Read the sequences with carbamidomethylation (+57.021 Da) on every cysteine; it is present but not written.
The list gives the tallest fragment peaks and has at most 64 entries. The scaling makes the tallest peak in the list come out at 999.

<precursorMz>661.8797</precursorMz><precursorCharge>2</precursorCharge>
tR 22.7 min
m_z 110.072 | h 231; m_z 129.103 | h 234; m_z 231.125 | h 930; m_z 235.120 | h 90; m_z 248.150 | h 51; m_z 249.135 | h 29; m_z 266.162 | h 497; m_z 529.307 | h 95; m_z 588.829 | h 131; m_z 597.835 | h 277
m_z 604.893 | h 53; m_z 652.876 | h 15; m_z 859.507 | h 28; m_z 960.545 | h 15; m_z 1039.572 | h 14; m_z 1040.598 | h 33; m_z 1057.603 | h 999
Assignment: KHPTGTIAQNKK [0.90]
Chemical formula: C57H99N19O17 | Monoisotopic mass: 1321.7466 Da | Bonds covered: 5 of 11 | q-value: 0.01 | Taxon: Pseudomonas putida | Order not shown by the fragments: G5-K11
Marked peaks:
110.072: imm H
129.103: y1-H2O
235.120: int. HP
248.150: b2-H2O
249.135: b2-NH3
266.162: b2
529.307: y10 2+
588.829: b11 2+
597.835: y11 2+
652.876: precursor-H2O 2+
859.507: y8
960.545: y9
1057.603: y10

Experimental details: Species sampled: Pseudomonas putida KT2440. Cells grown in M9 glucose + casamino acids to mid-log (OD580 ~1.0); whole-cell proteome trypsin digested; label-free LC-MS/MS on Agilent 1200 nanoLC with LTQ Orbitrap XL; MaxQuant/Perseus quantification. Conditions of this sample: strain: PaW85 (KT2440 isogenic); material: whole cells; genotype: rluA deletion; medium: M9 glucose + casamino acids; time: mid-log phase. Digestion protease: trypsin. Recorded on LTQ Orbitrap XL.